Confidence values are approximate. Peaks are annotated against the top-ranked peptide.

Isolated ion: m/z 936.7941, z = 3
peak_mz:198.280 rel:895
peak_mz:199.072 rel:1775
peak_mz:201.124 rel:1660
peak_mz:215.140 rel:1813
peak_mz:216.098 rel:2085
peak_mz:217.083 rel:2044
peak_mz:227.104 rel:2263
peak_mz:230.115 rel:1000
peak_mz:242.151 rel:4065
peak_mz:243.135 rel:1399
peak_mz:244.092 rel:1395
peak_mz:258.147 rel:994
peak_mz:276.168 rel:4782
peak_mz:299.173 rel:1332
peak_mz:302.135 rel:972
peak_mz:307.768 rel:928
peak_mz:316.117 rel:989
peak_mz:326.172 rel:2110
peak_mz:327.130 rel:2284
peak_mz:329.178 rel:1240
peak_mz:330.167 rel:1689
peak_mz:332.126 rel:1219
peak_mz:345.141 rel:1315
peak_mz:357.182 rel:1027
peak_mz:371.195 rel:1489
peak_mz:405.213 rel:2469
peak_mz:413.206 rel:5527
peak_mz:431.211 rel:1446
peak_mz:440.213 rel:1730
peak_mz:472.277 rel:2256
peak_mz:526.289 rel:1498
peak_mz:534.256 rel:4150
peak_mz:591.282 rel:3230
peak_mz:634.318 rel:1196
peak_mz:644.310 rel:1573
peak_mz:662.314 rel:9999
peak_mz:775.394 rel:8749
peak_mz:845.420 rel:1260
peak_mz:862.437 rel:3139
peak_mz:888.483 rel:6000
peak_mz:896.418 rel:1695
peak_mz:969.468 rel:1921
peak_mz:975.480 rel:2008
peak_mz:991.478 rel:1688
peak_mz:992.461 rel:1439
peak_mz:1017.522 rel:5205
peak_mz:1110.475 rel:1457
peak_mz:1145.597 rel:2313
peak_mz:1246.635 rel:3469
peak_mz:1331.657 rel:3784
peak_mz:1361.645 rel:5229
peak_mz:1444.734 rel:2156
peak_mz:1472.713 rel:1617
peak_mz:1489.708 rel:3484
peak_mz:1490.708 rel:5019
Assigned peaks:
276.168: y2 +TR
534.256: y4 +EE
775.394: y6 +LQ
888.483: y7 +L
1017.522: y8 +E
1145.597: y9 +Q
1246.635: y10 +T
1361.645: y11 +D
1489.708: y12 +Q
405.213: b3 +FAK(+58.01)
591.282: b5 +DA
662.314: b6 +A
862.437: b8 +SL
991.478: b9 +E
896.418: b16^2+
1472.713: y12-NH3
644.310: b6-H2O
845.420: b8-NH3
634.318: a6
199.072: int ES-H2O
201.124: int SL
215.140: int LE-CO
216.098: int SQ
217.083: int ES
230.115: int TQ
242.151: int QL
243.135: int LE
244.092: int QD
258.147: int AK(+58.01)
302.135: int K(+58.01)D
327.130: int ESQ-H2O
330.167: int SLE
345.141: int ESQ
371.195: int QEL
1490.708: y12 iso1
Call: FAK(+58.01)DAASLESQLQDTQELLQEETR (prob. 0.70); or something else (prob. 0.30)

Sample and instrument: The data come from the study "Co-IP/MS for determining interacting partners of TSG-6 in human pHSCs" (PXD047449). Species sampled: Homo sapiens. Experimental condition: material: primary hepatic stellate cells; treatment: vehicle (PBS); time: 1 h; extract: anti-His tag co-immunoprecipitation. The proteins had been digested by trypsin. Recorded with HCD fragmentation (instrument: Orbitrap Fusion).